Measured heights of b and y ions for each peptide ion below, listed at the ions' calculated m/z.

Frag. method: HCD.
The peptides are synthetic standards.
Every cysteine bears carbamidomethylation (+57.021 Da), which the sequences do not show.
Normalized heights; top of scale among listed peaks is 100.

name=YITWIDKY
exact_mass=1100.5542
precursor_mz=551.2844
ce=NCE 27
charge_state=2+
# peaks
182.081 / 8% y1
277.155 / 33% b2
310.176 / 11% y2
362.687 / 1% y5(2+)
378.202 / 9% b3
413.211 / 6% y6(2+)
425.203 / 15% y3
460.747 / 3% b7(2+)
469.753 / 1% y7(2+)
538.287 / 20% y4
564.282 / 2% b4
677.366 / 1% b5
724.366 / 20% y5
792.393 / 1% b6
825.414 / 100% y6
920.488 / 2% b7
938.498 / 7% y7

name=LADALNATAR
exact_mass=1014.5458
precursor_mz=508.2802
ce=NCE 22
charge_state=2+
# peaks
175.119 / 2% y1
185.128 / 48% b2
246.156 / 5% y2
300.155 / 28% b3
323.188 / 2% y6(2+)
347.204 / 12% y3
371.193 / 26% b4
416.220 / 8% y8(2+)
418.241 / 15% y4
451.738 / 5% y9(2+)
484.277 / 17% b5
532.284 / 55% y5
598.320 / 4% b6
645.368 / 38% y6
669.357 / 3% b7
716.405 / 19% y7
770.404 / 1% b8
831.432 / 100% y8
841.441 / 1% b9
902.469 / 24% y9

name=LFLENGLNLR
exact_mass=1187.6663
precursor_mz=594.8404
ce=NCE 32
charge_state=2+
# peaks
175.119 / 8% y1
261.160 / 67% b2
288.203 / 4% y2
374.244 / 6% b3
402.246 / 9% y3
408.222 / 1% y7(2+)
464.764 / 3% y8(2+)
503.286 / 2% b4
515.330 / 6% y4
538.298 / 2% y9(2+)
572.352 / 22% y5
686.394 / 62% y6
815.437 / 72% y7
928.521 / 100% y8
1075.589 / 13% y9

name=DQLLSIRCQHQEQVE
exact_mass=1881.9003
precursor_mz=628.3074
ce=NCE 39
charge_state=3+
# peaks
148.060 / 60% y1
244.093 / 100% b2
247.129 / 13% y2
357.177 / 25% b3
375.187 / 2% y3
557.293 / 1% b5
626.317 / 7% b10(2+)
690.346 / 7% b11(2+)
707.331 / 2% y11(2+)
754.867 / 8% b12(2+)
763.873 / 3% y12(2+)
818.897 / 2% b13(2+)
826.478 / 2% b7
1114.567 / 4% b9
1251.626 / 3% b10

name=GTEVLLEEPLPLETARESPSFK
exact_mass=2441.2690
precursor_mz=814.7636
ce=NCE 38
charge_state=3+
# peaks
147.113 / 23% y1
159.076 / 18% b2
288.119 / 45% b3
294.181 / 23% y2
381.213 / 5% y3
387.187 / 26% b4
478.266 / 15% y4
500.271 / 8% b5
565.298 / 8% y5
681.357 / 100% y12(2+)
737.899 / 7% y13(2+)
786.425 / 25% y14(2+)
850.442 / 5% y7
915.468 / 5% y16(2+)
921.479 / 17% y8
1022.527 / 23% y9
1151.569 / 17% y10
1264.653 / 10% y11
1361.706 / 94% y12
1474.790 / 7% y13
1571.843 / 18% y14

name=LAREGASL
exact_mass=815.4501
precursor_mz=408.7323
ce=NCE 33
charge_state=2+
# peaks
132.102 / 100% y1
185.128 / 7% b2
219.134 / 54% y2
235.640 / 1% b4(2+)
264.150 / 1% b5(2+)
290.171 / 1% y3
341.230 / 20% b3
470.272 / 8% b4
527.294 / 34% b5
598.331 / 61% b6
632.336 / 16% y6
685.363 / 43% b7
703.373 / 33% y7

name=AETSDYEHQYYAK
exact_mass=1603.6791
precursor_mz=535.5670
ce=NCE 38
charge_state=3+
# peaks
147.113 / 100% y1
201.087 / 87% b2
218.150 / 49% y2
381.213 / 22% y3
405.201 / 25% y6(2+)
544.277 / 29% y4
551.254 / 21% y8(2+)
608.767 / 11% y9(2+)
652.283 / 29% y10(2+)
672.335 / 21% y5
702.807 / 15% y11(2+)
809.394 / 41% y6
938.437 / 17% y7
1101.500 / 7% y8

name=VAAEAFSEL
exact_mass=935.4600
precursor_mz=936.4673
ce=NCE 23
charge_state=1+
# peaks
171.113 / 1% b2
242.150 / 4% b3
261.145 / 3% y2
348.177 / 6% y3
371.193 / 14% b4
442.230 / 52% b5
495.245 / 21% y4
566.282 / 24% y5
589.298 / 100% b6
676.330 / 41% b7
695.325 / 14% y6
766.362 / 16% y7
805.373 / 94% b8
837.399 / 3% y8

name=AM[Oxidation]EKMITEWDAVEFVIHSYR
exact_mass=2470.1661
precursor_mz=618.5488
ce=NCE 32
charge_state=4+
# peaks
175.119 / 50% y1
281.640 / 7% y4(2+)
338.182 / 11% y2
360.675 / 8% b6(2+)
425.214 / 45% y3
461.251 / 31% y7(2+)
525.772 / 34% y8(2+)
562.273 / 82% y4
568.759 / 8% b9(2+)
575.306 / 75% y9(2+)
607.258 / 14% b5
610.825 / 65% y10(2+)
668.338 / 77% y11(2+)
675.357 / 100% y5
761.378 / 30% y12(2+)
774.426 / 45% y6
921.494 / 60% y7
950.432 / 49% b8
1050.537 / 69% y8
1149.605 / 9% y9

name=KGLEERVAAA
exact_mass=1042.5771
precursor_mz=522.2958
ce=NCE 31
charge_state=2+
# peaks
161.092 / 4% y2
186.124 / 4% b2
232.129 / 1% y3
299.208 / 3% b3
357.201 / 3% b6(2+)
406.735 / 3% b7(2+)
428.250 / 7% b4
442.253 / 14% b8(2+)
477.772 / 14% b9(2+)
487.299 / 7% y5
557.293 / 1% b5
616.341 / 16% y6
713.394 / 2% b6
745.384 / 22% y7
812.462 / 1% b7
858.468 / 19% y8
883.500 / 3% b8
915.489 / 100% y9
954.537 / 1% b9

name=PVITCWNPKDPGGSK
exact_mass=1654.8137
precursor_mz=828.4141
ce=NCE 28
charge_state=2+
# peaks
147.113 / 2% y1
197.128 / 22% b2
234.145 / 1% y2
310.213 / 9% b3
411.260 / 6% b4
445.241 / 100% y5
560.267 / 8% y6
571.291 / 4% b5
623.288 / 2% y11(2+)
673.812 / 9% y12(2+)
730.354 / 21% y13(2+)
755.361 / 3% b14(2+)
757.370 / 5% b6
779.888 / 3% y14(2+)
785.415 / 24% y8
871.413 / 10% b7
899.458 / 10% y9
1085.537 / 11% y10
1096.561 / 3% b9
1211.588 / 58% b10
1245.568 / 8% y11
1346.616 / 18% y12
1459.700 / 6% y13